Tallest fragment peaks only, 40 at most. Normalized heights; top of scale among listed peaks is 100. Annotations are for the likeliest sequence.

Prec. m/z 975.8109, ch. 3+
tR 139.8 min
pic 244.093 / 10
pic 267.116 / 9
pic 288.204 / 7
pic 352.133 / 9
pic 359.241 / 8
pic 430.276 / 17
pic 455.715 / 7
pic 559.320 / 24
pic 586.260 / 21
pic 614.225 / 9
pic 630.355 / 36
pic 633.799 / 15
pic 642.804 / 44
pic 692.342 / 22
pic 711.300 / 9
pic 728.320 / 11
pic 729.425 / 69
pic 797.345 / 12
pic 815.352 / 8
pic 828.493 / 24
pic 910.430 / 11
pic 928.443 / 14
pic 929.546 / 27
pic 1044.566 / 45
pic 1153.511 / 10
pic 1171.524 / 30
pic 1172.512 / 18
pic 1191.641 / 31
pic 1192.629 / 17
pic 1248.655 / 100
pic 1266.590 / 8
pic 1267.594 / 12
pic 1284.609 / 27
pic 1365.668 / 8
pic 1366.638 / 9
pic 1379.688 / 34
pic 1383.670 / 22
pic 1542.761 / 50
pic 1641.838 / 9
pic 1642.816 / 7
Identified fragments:
288.204,y(2)
359.241,y(3)
430.276,y(4)
559.320,y(5)
630.355,y(6)
729.425,y(7)
828.493,y(8)
929.546,y(9)
1044.566,y(10)
1191.641,y(11)
1248.655,y(12)
1379.688,y(13)
1542.761,y(14)
1641.838,y(15)
728.320,b(7)
815.352,b(8)
928.443,b(9)
1171.524,b(11)
1284.609,b(12)
1383.670,b(13)
711.300,b(7)-NH3
797.345,b(8)-H2O
910.430,b(9)-H2O
1153.511,b(11)-H2O
1266.590,b(12)-H2O
1267.594,b(12)-NH3
1365.668,b(13)-H2O
1366.638,b(13)-NH3
244.093,internal-DQ
352.133,internal-YMG
Rank 1: QASPSQESIDQLVYMGFDTVVAEAALR
Confidence: 99%
PTMs: none; Elemental formula: C127H201N33O44S; Matched intensity: 80%; Bond coverage: 18 of 26; Neutral mass: 2924.411 Da; Order taken from the database: Q1-E7, D10-Q11, L26-R27

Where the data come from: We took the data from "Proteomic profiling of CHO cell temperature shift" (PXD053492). Organism: Cricetulus griseus. Enzyme used for proteolysis: trypsin. Fragmentation was carried out by HCD, with Orbitrap Eclipse as the instrument.